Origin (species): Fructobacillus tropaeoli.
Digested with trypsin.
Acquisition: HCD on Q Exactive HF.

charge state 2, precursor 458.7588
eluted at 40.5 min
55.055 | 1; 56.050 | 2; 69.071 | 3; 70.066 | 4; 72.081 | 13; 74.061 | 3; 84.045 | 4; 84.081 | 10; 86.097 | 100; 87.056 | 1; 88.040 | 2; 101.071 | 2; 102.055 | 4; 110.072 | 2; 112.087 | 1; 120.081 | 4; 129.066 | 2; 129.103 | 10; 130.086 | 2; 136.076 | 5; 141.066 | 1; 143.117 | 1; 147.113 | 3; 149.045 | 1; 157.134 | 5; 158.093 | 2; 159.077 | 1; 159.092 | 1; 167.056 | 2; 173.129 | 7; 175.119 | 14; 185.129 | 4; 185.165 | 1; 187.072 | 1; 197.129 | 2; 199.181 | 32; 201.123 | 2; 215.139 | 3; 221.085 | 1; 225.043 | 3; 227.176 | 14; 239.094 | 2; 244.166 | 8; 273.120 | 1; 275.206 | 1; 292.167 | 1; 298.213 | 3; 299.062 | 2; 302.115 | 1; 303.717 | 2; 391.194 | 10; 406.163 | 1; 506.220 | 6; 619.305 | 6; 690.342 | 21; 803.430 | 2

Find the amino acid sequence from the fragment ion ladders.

A precursor at m/z 458.7588 with charge 2+ means a neutral mass of 915.503 Da.

From the C-terminus, the y series, with water plus one proton (19.018) as its origin:
y1 175.119: +156.101 = R
y3 391.194: +216.075 = a gap (could be C + L/I, or D + T, or E + S, in either order)
y4 506.220: +115.026 = D
y5 619.305: +113.085 = L/I
y6 690.342: +71.037 = A
y7 803.430: +113.088 = L/I
Subtract the last y ion from the whole peptide (MH+): 113.08 = L/I

The b series goes from the N-terminus, and its starting value is a proton (1.007):
b2 227.176: +226.169 = a gap consistent with L/I + L/I
b3 298.213: +71.037 = A

Reading, N- to C-terminus: LLALD<216.075>R (unresolved stretches are given as masses). L = Leu or Ile.

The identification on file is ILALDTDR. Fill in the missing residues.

216.075: TD, 216.075 by calculation
Peptide mass: 915.503 Da (calculated).

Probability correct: 0.99
Peaks accounted for:
m/z 175.119: y1
m/z 391.194: y3
m/z 506.220: y4
m/z 619.305: y5
m/z 690.342: y6
m/z 803.430: y7
m/z 227.176: b2
m/z 298.213: b3
m/z 158.093: y1-NH3
m/z 273.120: y2-NH3
m/z 199.181: a2
m/z 157.134: int. LA-CO
m/z 185.129: int. LA
m/z 74.061: T immonium
m/z 86.097: L/I immonium
m/z 88.040: D immonium
m/z 112.087: R-NH3 immonium